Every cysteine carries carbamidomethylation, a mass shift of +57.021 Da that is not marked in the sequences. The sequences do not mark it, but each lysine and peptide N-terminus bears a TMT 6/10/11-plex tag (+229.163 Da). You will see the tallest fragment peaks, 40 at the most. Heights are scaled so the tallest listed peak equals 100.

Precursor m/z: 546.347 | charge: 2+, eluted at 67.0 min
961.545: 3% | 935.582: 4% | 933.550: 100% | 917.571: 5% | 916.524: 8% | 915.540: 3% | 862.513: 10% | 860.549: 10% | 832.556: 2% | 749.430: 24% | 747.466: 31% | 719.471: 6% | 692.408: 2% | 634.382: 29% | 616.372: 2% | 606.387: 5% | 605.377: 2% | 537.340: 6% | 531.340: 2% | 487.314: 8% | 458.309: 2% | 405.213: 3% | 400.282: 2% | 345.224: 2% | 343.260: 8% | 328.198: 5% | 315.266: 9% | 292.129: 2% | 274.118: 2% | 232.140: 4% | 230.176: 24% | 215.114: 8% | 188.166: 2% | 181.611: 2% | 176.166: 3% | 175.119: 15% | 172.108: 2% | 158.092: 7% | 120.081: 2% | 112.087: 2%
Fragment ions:
175.119,y1
232.140,y2
345.224,y3
458.309,y4
605.377,y5
692.408,y6
749.430,y7
343.260,b1
400.282,b2
487.314,b3
634.382,b4
747.466,b5
860.549,b6
917.571,b7
158.092,y1-NH3
215.114,y2-NH3
328.198,y3-NH3
616.372,b4-H2O
315.266,a1
606.387,a4
719.471,a5
832.556,a6
537.340,precursor-H2O^2
274.118,int(GSF-H2O)
292.129,int(GSF)
405.213,int(GSFL)
112.087,imm. R-NH3
120.081,imm. F
Leading candidate: IGSFLLGR
Confidence: 99%
Other possibilities: none found
Elemental formula: C48[13C]4H87N12[15N]O12 | Share of listed intensity explained: 56% | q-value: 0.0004 | Organism: Escherichia coli | Specificity: one end was not made by the enzyme

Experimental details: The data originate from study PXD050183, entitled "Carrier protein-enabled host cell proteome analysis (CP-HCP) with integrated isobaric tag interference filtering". The sample comes from Escherichia coli. Sample conditions: strain: DH5-alpha; material: cell lysate digest; medium: LB broth. Digested with trypsin. Instrument = Orbitrap Fusion; fragmentation = HCD.